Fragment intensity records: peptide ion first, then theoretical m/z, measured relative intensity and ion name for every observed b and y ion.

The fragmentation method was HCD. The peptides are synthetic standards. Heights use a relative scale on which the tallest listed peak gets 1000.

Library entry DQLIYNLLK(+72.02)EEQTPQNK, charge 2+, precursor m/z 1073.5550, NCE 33
> [147.113,13] y1
> [244.093,1000] b2
> [261.156,166] y2
> [357.177,726] b3
> [389.214,28] y3
> [470.261,145] b4
> [486.267,831] y4
> [587.315,195] y5
> [633.324,21] b5
> [715.373,56] y6
> [716.372,25] b11(2+)
> [747.367,30] b6
> [844.416,135] y7
> [860.451,88] b7
> [973.458,179] y8
> [1173.575,212] y9
> [1286.659,171] y10
> [1399.743,69] y11
> [1513.786,97] y12
> [1660.843,17] b13
> [1676.849,105] y13
> [1789.933,12] y14

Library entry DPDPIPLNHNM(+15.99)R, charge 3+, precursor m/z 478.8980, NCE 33
> [175.119,209] y1
> [213.087,581] b2
> [287.132,52] y4(2+)
> [328.114,208] b3
> [344.153,115] y5(2+)
> [400.695,81] y6(2+)
> [425.167,22] b4
> [436.197,91] y3
> [449.222,1000] y7(2+)
> [505.764,46] y8(2+)
> [538.251,27] b5
> [554.290,33] y9(2+)
> [573.256,92] y4
> [687.299,197] y5
> [800.383,66] y6
> [897.436,424] y7
> [1010.520,20] y8

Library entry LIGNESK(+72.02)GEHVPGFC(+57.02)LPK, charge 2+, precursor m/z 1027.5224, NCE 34
> [147.113,123] y1
> [227.175,146] b2
> [244.166,1000] y2
> [357.250,81] y3
> [1137.553,490] b10
> [1236.622,412] b11

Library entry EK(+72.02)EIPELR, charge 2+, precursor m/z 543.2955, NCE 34
> [175.119,220] y1
> [257.653,60] y4(2+)
> [288.203,272] y2
> [330.166,117] b2
> [417.246,38] y3
> [459.209,101] b3
> [478.774,9] y7(2+)
> [514.298,1000] y4
> [627.382,263] y5
> [756.425,562] y6
> [798.388,13] b6
> [956.541,14] y7

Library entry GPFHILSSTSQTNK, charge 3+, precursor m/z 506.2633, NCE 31
> [147.113,649] y1
> [155.081,169] b2
> [220.108,87] b4(2+)
> [245.635,37] y4(2+)
> [261.156,459] y2
> [289.151,217] y5(2+)
> [333.192,245] b6(2+)
> [339.674,134] y6(2+)
> [362.203,498] y3
> [376.708,111] b7(2+)
> [420.224,186] b8(2+)
> [439.209,179] b4
> [470.748,162] b9(2+)
> [490.262,275] y4
> [514.264,73] b10(2+)
> [552.293,565] b5
> [577.294,1000] y5
> [578.293,284] b11(2+)
> [608.320,50] y11(2+)
> [665.377,308] b6
> [678.342,312] y6
> [681.854,47] y12(2+)
> [730.381,10] y13(2+)
> [752.409,334] b7
> [765.374,273] y7
> [839.441,144] b8
> [852.406,215] y8
> [965.490,29] y9
> [1078.574,15] y10

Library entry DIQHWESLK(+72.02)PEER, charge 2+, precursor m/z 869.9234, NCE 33
> [175.119,195] y1
> [229.118,102] b2
> [304.162,213] y2
> [357.177,109] b3
> [494.236,331] b4
> [530.257,534] y4
> [680.315,100] b5
> [691.839,331] y10(2+)
> [730.373,239] y5
> [755.868,26] y11(2+)
> [809.358,121] b6
> [812.410,38] y12(2+)
> [843.457,106] y6
> [896.390,42] b7
> [930.489,431] y7
> [1009.474,47] b8
> [1059.532,770] y8
> [1209.590,110] b9
> [1245.611,1000] y9
> [1382.670,346] y10
> [1510.729,28] y11

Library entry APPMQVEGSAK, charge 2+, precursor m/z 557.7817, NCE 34
> [147.113,833] y1
> [169.097,251] b2
> [218.150,182] y2
> [246.127,102] y5(2+)
> [305.182,167] y3
> [362.203,250] y4
> [718.373,841] y7
> [946.466,1000] y9
> [968.451,144] b10

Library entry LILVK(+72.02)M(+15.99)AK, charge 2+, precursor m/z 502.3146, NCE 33
> [147.113,113] y1
> [218.150,44] y2
> [227.175,501] b2
> [332.689,26] y5(2+)
> [340.259,65] b3
> [365.185,173] y3
> [389.231,89] y6(2+)
> [565.301,484] y4
> [664.370,373] y5
> [777.454,1000] y6
> [890.538,85] y7

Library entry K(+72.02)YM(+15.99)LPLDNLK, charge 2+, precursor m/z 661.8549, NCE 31
> [147.113,416] y1
> [260.197,142] y2
> [350.205,79] y6(2+)
> [364.187,401] b2
> [374.240,143] y3
> [406.747,29] y7(2+)
> [480.265,49] y8(2+)
> [489.267,94] y4
> [511.222,575] b3
> [561.797,13] y9(2+)
> [588.802,19] b9(2+)
> [602.351,158] y5
> [624.306,113] b4
> [699.404,1000] y6
> [721.359,49] b5
> [812.488,307] y7
> [834.443,36] b6
> [949.470,6] b7
> [959.523,513] y8
> [1063.513,28] b8
> [1122.586,74] y9

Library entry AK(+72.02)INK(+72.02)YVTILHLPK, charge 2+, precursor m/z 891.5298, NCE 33
> [147.113,136] y1
> [244.166,467] y2
> [272.160,1000] b2
> [357.250,142] y3
> [385.245,167] b3
> [494.309,152] y4
> [499.287,85] b4
> [607.393,127] y5
> [642.390,36] y10(2+)
> [699.404,194] b5
> [699.411,194] y11(2+)
> [720.477,67] y6
> [821.524,174] y7
> [862.467,44] b6
> [920.593,223] y8
> [1083.656,342] y9
> [1283.772,99] y10
> [1397.815,281] y11
> [1425.810,48] b11
> [1510.899,192] y12
> [1538.894,48] b12